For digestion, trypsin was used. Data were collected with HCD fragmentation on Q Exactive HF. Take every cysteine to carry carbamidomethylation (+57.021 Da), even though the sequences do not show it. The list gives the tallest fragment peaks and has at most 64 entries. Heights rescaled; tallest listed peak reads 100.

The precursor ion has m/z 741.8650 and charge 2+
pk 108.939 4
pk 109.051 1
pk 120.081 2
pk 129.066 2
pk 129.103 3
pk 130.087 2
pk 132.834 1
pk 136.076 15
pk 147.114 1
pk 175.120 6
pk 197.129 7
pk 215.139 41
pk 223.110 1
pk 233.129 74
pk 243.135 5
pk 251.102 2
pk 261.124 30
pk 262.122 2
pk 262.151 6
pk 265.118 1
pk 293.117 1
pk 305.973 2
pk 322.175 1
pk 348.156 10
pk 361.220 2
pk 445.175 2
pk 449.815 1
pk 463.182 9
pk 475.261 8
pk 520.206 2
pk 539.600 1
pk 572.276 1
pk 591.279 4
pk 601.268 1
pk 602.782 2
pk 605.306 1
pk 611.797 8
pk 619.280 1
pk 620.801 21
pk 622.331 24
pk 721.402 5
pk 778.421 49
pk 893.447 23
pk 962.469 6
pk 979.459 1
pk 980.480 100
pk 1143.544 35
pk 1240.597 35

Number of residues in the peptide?
It has 13 residues.

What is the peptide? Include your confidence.
EIPYSDGVFNVSR
Estimated confidence: 0.99

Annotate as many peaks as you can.
175.120 y1 | 262.151 y2 | 361.220 y3 | 475.261 y4 | 622.331 y5 | 721.402 y6 | 778.421 y7 | 893.447 y8 | 980.480 y9 | 1143.544 y10 | 572.276 y10 2+ | 1240.597 y11 | 620.801 y11 2+ | 243.135 b2 | 605.306 y5-NH3 | 962.469 y9-H2O | 611.797 y11-H2O 2+ | 322.175 b3-H2O | 215.139 a2 | 223.110 internal YS-CO | 233.129 internal PY-CO | 251.102 internal YS | 261.124 internal PY | 348.156 internal PYS | 463.182 internal PYSD | 520.206 internal PYSDG | 120.081 F immonium | 136.076 Y immonium

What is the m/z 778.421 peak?
The m/z 778.421 peak is y7, meaning the last 7 residues (GVFNVSR), charge 1+.

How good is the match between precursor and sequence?
Calculated m/z: 741.8648; error: +0.3 ppm.